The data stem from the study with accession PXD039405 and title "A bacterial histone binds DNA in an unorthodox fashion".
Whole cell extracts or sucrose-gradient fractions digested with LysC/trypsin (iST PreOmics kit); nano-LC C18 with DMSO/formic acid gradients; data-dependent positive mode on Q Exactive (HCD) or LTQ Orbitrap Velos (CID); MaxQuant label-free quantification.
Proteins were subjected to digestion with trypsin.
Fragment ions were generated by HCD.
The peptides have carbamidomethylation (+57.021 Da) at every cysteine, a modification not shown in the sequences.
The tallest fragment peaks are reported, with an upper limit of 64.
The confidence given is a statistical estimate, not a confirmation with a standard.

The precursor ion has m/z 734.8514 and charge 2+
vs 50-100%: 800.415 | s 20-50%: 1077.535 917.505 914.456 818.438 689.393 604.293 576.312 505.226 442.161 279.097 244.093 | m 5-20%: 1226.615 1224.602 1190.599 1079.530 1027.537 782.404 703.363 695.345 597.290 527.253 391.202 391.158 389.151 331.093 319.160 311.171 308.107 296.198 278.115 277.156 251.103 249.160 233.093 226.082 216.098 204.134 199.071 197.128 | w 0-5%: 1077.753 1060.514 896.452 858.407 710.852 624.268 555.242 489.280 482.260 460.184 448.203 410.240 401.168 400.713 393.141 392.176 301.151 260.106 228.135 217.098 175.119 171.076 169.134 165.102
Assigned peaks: PV-28 internal at 169.134 | PV internal at 197.128 | y2 at 204.134 | LN internal at 228.135 | YL-28 internal at 249.160 | a2 at 251.103 | YL internal at 277.156 | b2 at 279.097 | PVV internal at 296.198 | y3-18 at 301.151 | NPV internal at 311.171 | y3 at 319.160 | y8^2 at 400.713 | VGED internal at 401.168 | NPVV internal at 410.240 | b3 at 442.161 | y4 at 448.203 | PVVGE internal at 482.260 | y5 at 505.226 | a4 at 527.253 | b4 at 555.242 | PVVGED internal at 597.290 | y6 at 604.293 | y7 at 703.363 | y8-18 at 782.404 | y8 at 800.415 | y9-18 at 896.452 | y9 at 914.456 | y10 at 1027.537 | y11 at 1190.599
Sequence: YDYLNPVVGEDGK (prob. 0.99)
Molecular formula: C66H97N15O23
Precursor mass error: +0.0 ppm
Backbone bonds with an ion: 10 of 12
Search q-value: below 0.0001
Protein match: Porin domain-containing protein (B9G79_13530, A0A1Z3NAP5)
Protein positions: 292-304
Taxon: Bdellovibrio bacteriovorus
Neutral mass: 1467.688 Da
Stretches of unproven order: Y1-D2, G12-K13